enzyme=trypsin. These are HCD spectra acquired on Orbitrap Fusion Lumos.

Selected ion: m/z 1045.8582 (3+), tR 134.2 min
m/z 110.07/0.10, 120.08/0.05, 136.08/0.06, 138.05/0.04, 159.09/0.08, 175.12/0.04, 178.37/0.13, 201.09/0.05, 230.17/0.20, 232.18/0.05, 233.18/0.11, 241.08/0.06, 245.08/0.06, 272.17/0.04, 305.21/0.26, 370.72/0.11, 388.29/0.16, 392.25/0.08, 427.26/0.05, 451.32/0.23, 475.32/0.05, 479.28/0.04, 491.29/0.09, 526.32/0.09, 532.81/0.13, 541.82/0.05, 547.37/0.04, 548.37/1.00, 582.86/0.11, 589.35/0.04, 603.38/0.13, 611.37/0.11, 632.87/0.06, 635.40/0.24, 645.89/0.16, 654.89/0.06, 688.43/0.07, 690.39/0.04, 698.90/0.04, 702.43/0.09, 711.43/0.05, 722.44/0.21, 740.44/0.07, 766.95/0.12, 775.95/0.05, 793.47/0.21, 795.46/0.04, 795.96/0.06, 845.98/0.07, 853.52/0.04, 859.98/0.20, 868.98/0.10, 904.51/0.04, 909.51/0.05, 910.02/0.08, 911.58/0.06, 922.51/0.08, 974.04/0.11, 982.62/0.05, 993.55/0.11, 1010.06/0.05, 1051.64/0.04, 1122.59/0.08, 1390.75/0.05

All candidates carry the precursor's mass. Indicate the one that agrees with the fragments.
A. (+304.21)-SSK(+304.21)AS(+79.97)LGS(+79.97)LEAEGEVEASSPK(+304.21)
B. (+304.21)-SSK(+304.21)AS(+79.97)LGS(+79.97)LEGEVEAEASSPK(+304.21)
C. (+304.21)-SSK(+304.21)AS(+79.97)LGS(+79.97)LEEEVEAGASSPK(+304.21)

B: (+304.21)-SSK(+304.21)AS(+79.97)LGS(+79.97)LEGEVEAEASSPK(+304.21). Tally of matched b and y ions: 10 for A, 12 for B and 9 for C.

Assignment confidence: 98%
Fragment annotation: 548.37 is y2 | 305.21 is tag ion | 635.40 is y3 | 451.32 is y1 | 722.44 is y4 | 793.47 is y5 | 611.37 is b7-H3PO4²⁺ | 993.55 is y7 | 582.86 is b6-H3PO4²⁺ | 526.32 is b5-H3PO4²⁺ | 922.51 is y6 | 392.25 is b1 | 1122.59 is y8 | 911.58 is b3 | 982.62 is b4 | 201.09 is int EA | 479.28 is b2 | 1051.64 is b5-H3PO4 | 904.51 is y6-H2O